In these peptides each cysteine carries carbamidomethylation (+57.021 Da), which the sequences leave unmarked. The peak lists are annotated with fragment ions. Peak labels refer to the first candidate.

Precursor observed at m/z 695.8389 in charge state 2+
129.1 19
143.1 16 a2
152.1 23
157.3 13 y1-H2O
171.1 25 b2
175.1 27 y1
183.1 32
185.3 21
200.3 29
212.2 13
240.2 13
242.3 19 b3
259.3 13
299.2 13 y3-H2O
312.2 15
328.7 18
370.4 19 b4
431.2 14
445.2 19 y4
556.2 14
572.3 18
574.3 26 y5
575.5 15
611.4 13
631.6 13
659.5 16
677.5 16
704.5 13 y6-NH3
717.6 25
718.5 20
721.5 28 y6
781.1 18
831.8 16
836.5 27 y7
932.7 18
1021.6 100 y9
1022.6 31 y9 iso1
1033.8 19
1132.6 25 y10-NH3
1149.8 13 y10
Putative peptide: VAAQGQDFEQAAR
Conf.: 99%
Modifications: none | Molecular formula: C58H91N19O21 | Calculated mass: 1389.6637 Da | Cleavages seen: 8 of 12 | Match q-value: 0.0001 | From protein: UvrABC system protein C (uvrC, Q9RUN0) | Taxon: Deinococcus radiodurans | Residues the ladder does not order: V1-A2, G5-Q6, Q10-A12

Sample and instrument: The peptides come from proteins digested with trypsin. Fragmentation mode: HCD. Expect fragment mass errors of up to 0.5 m/z.